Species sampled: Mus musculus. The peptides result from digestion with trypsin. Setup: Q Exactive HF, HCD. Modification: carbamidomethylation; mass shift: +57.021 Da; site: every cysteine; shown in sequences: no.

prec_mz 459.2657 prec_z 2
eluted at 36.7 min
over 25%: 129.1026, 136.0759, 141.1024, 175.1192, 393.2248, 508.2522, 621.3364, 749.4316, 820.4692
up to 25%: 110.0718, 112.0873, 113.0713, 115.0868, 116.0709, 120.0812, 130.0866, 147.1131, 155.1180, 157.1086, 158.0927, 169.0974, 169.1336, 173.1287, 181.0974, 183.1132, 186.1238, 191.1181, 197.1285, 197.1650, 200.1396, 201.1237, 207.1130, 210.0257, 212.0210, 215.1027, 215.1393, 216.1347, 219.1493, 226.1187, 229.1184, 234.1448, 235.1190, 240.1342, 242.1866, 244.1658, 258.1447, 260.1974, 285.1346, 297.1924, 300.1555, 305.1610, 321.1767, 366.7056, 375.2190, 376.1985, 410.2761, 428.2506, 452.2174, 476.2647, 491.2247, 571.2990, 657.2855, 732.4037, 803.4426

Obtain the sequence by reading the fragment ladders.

The precursor appears at m/z 459.2657 with charge 2+; its neutral mass is 916.517 Da.

y ions, from the C-terminus, starting at water plus a proton (19.018):
y1 175.1192: +156.1014 = R
y3 393.2248: +218.1056 = a gap that could be A + F
y4 508.2522: +115.0274 = D
y5 621.3364: +113.0842 = L/I
y6 749.4316: +128.0952 = K
y7 820.4692: +71.0376 = A
Mass difference, last y ion to MH+: 97.05 = P

b series, read from the N-terminus, starting from a proton (1.007):
b2 169.0974: +168.0901 = a gap that could be A + P
b3 297.1924: +128.0950 = K
b4 410.2761: +113.0837 = L/I

Result: PAKLD[218.1056 Da]R, incomplete where a mass is shown. Leu and Ile weigh the same, so both are written L.

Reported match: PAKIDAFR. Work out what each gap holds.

218.1056: AF, 218.106 by calculation
Calculated mass 916.513 Da; observed 916.517 Da.

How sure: 99%
Explained peaks:
| m/z | ion |
|---|---|
| 621.3364 | y5 |
| 393.2248 | y3 |
| 175.1192 | y1 |
| 141.1024 | a2 |
| 820.4692 | y7 |
| 508.2522 | y4 |
| 749.4316 | y6 |
| 120.0812 | imm. F |
| 169.0974 | b2 |
| 200.1396 | int AK |
| 158.0927 | y1-NH3 |
| 297.1924 | b3 |
| 305.1610 | y2-NH3 |
| 201.1237 | int ID-CO |
| 375.2190 | y6++ |
| 491.2247 | y4-NH3 |
| 410.2761 | b4 |
| 732.4037 | y6-NH3 |
| 428.2506 | int AKID |
| 300.1555 | int IDA |
| 366.7056 | y6-NH3++ |
| 112.0873 | imm. R-NH3 |
| 803.4426 | y7-NH3 |
| 229.1184 | int ID |
| 242.1866 | int KI |
| 376.1985 | y3-NH3 |
| 197.1285 | b4-NH3++ |
| 157.1086 | y1-H2O |